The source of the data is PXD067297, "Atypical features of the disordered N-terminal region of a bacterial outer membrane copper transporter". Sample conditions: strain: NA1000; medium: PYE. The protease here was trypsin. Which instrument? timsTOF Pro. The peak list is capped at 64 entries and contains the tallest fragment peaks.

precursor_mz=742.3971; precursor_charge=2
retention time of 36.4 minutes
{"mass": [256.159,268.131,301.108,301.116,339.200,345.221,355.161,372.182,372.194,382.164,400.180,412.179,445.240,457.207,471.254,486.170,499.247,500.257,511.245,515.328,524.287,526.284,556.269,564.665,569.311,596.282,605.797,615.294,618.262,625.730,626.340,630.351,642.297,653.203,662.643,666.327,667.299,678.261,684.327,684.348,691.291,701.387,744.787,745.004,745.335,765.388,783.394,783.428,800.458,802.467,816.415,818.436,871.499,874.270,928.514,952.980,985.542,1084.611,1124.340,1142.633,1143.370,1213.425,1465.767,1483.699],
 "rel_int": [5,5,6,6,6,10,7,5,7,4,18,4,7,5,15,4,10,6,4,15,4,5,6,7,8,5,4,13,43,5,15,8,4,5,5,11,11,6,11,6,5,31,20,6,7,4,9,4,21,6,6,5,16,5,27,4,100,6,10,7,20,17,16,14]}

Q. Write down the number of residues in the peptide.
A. 16 residues long.

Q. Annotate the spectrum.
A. 345.221 is y(3), 382.164 is b(4)-18, 400.180 is b(4), 471.254 is a(5), 499.247 is b(5), 515.328 is y(5), 556.269 is b(6), 626.340 is y(14)-18^2, 630.351 is y(6), 667.299 is b(8)-17, 684.327 is b(8), 684.348 is y(15)-17^2, 701.387 is y(7), 765.388 is b(9)-18, 783.394 is b(9), 783.428 is y(8)-17, 800.458 is y(8), 871.499 is y(9), 928.514 is y(10), 985.542 is y(11), 1084.611 is y(12)

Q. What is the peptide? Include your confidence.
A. {"VDQGVGGAVADAVGLR": "99%"}

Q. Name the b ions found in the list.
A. b4, b5, b6, b8 and b9.

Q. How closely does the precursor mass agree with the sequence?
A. Calculated m/z: 742.3968; error: +0.4 ppm.